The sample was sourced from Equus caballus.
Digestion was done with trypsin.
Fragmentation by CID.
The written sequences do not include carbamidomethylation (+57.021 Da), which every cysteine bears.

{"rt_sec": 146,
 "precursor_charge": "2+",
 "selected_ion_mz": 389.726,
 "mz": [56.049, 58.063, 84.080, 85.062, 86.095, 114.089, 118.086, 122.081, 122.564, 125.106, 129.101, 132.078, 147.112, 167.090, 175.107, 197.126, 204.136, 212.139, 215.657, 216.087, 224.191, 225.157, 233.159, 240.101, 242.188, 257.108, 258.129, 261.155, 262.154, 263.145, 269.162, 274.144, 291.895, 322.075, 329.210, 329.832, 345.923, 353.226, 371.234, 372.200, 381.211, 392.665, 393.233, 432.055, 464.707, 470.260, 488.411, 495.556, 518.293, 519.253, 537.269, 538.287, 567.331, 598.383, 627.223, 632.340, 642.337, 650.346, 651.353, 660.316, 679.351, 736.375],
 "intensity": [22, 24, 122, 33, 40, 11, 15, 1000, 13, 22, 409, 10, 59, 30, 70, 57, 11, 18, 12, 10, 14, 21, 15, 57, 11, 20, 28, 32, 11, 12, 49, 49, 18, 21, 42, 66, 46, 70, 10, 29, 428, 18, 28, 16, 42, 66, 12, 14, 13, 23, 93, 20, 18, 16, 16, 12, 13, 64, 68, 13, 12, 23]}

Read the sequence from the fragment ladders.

At charge 2+, a precursor m/z of 389.726 gives a neutral mass of 777.437 Da.

y ladder, starting at 19.018 for water plus a proton, read from the C-terminus:
y1 147.112: +128.094 = K
y2 204.136: +57.024 = G
y3 261.155: +57.019 = G
y5 537.269: +276.114 = a gap that may be E + F (this step gives no order)
y6 650.346: +113.077 = L/I
What is left from the last y ion to MH+: 128.10 = K

Beginning at a proton (1.007), read the b ions from the N-terminus:
b2 242.188: +241.181 = a gap that may be K + L/I (this step gives no order)
b4 518.293: +276.105 = a gap that may be E + F (this step gives no order)
b ion 632.340: +114.047 = a mass that would fit N, or G + G
Last b ion to whole peptide (MH+, less water): 128.09 = K

Together the steps give KL<gap 276.105>GGK, with each open stretch written as its mass. Any L could be I.

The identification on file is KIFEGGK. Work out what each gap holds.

FE accounts for the 276.105 gap (calc. 276.111).
Whole peptide: calculated 777.438 Da, measured 777.437.

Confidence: 95%
Annotated peaks: y1 = 147.112; y2 = 204.136; y3 = 261.155; y5 = 537.269; y6 = 650.346; b2 = 242.188; b4 = 518.293; b6 = 632.340; y1-H2O = 129.101; y5-H2O = 519.253; b2-NH3 = 225.157; prec-NH3²⁺ = 381.211; imm. K-NH3 = 84.080; imm. L/I = 86.095